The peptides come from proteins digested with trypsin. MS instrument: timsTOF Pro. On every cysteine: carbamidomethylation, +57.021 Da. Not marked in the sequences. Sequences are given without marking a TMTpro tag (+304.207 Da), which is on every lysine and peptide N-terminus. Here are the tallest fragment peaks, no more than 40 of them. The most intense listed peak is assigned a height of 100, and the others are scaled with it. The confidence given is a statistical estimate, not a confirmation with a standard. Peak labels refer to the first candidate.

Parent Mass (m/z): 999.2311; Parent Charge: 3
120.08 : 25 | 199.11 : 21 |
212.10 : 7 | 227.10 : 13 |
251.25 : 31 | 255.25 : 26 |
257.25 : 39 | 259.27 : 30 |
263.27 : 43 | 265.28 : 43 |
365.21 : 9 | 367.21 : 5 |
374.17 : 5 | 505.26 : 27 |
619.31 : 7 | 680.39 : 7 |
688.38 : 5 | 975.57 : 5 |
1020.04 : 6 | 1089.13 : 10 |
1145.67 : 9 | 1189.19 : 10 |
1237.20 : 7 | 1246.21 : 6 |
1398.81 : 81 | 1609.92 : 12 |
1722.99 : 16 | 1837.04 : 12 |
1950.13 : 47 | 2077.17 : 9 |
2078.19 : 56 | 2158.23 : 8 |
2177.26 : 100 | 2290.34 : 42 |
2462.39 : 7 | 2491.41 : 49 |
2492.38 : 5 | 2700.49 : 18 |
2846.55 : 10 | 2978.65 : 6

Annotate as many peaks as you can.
[(505.26, "y(4)"), (619.31, "y(5)"), (680.39, "b(3)"), (1398.81, "b(7)"), (1609.92, "b(9)"), (1722.99, "b(10)"), (1837.04, "b(11)"), (1950.13, "b(12)"), (975.57, "b(12)++"), (2078.19, "b(13)"), (2177.26, "b(14)"), (1089.13, "b(14)++"), (2290.34, "b(15)"), (1145.67, "b(15)++"), (1189.19, "b(16)++"), (2491.41, "b(17)"), (1246.21, "b(17)++"), (1237.20, "b(17)-H2O++"), (2700.49, "b(19)-NH3"), (2846.55, "b(20)-H2O"), (199.11, "int. PE-CO"), (212.10, "int. PN"), (227.10, "int. PE"), (374.17, "int. PEF"), (120.08, "imm F")]

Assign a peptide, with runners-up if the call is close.
IFDANTKPNLNLQVLSNPEFL (99%)

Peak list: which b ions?
b3, b7, b9, b10, b11, b12, b13, b14, b15, b16 and b17.

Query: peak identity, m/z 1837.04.
The ion b(11) accounts for m/z 1837.04: the first 11 residues (IFDANTKPNLN), charge 1+.